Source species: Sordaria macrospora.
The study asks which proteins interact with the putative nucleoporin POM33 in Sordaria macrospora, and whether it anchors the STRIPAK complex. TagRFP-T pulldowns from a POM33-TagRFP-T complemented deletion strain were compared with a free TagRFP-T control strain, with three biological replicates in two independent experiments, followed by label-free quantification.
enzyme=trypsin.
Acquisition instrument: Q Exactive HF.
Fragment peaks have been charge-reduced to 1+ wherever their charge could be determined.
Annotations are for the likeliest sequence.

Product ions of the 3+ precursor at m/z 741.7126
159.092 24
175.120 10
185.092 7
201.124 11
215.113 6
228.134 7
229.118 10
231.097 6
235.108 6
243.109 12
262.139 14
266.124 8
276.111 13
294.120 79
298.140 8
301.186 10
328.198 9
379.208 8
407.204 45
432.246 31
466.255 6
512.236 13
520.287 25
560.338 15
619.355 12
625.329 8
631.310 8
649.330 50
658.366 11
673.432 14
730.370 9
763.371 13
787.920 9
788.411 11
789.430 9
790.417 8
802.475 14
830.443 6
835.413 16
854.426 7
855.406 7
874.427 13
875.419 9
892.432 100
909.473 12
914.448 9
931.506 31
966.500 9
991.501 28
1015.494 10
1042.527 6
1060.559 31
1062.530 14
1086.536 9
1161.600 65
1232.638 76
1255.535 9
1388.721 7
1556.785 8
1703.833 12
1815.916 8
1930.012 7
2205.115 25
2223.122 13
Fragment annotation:
  892.432 b7
  294.120 b2
  1232.638 y11
  1161.600 y10
  649.330 b5
  407.204 b3
  1060.559 y9
  432.246 y4
  931.506 y8
  991.501 b8
  520.287 b4
  159.092 imm W
  835.413 b6
  560.338 y5
  1062.530 b9
  802.475 y7
  673.432 y6
  262.139 y2
  276.111 b2-H2O
  2223.122 prec
  874.427 b7-H2O
  1703.833 y15
  201.124 internal LD-CO
  229.118 internal LD
  787.920 y14^2
  875.419 b7-NH3
  379.208 a3
  266.124 a2
  1556.785 y14-H2O
  631.310 b5-H2O
  1388.721 y13
  1930.012 y17
  228.134 internal GVA
  466.255 y8^2
  1042.527 y9-H2O
  231.097 internal TE
Proposed sequence: (+27.99)-QHILEWGVATEEELKGLDK, probable
Modified residues: formylation on the N-terminus
Elemental formula: C99H155N25O33
Error: -2.7 ppm
Measured neutral mass: 2222.116 Da
Order not fixed by the main ion series: Q1-H2, G16-L17, D18-K19